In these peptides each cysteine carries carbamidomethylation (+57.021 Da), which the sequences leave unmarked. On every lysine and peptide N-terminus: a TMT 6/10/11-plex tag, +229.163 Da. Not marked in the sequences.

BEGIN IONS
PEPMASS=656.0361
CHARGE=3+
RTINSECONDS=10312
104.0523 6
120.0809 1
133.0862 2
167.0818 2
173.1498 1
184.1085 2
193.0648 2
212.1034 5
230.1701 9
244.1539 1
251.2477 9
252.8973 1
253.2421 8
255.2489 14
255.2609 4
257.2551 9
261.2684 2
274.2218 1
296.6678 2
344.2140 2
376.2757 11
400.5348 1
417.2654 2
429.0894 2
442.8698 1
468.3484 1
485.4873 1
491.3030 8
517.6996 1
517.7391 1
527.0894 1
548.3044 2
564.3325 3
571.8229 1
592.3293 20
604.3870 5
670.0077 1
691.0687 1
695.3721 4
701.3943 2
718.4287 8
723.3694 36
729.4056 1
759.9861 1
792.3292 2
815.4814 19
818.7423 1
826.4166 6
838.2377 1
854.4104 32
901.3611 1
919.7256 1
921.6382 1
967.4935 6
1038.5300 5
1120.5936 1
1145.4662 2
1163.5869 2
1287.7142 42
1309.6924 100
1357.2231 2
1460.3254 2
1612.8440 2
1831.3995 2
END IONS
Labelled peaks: b4 (723.3694); b5 (854.4104); b3 (592.3293); y5 (815.4814); y1 (376.2757); intact tag (230.1701); y2 (491.3030); y4 (718.4287); b6 (967.4935); a5 (826.4166); imm M (104.0523); b7 (1038.5300); y3 (604.3870); a4 (695.3721); a3 (564.3325); b1 (344.2140); a2 (417.2654); imm F (120.0809)
Proposed peptides:
  NTFMMIALPNLDK - 99%
Molecular formula: C83[13C]8H150N18[15N]2O23S2 | Monoisotopic mass: 1965.0833 Da | Error: +1.6 ppm | Share of listed intensity explained: 43% | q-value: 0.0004 | From protein: Kynurenine 3-monooxygenase (KMO, A0A3Q2CHD3) | Position in protein: 222-234 | Observed mass: 1965.086 Da | Order not shown by the fragments: T2-F3

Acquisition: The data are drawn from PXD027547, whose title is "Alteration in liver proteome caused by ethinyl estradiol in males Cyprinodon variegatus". Species of origin: Cyprinodon variegatus. Experimental condition: run type: fraction series; material: liver; sex: male; TMT mix: 5 ethinyl estradiol 100 ng/L pools and 5 solvent control (DMSO) pools; time: 7 days exposure. enzyme=trypsin. Run on LTQ Orbitrap Elite.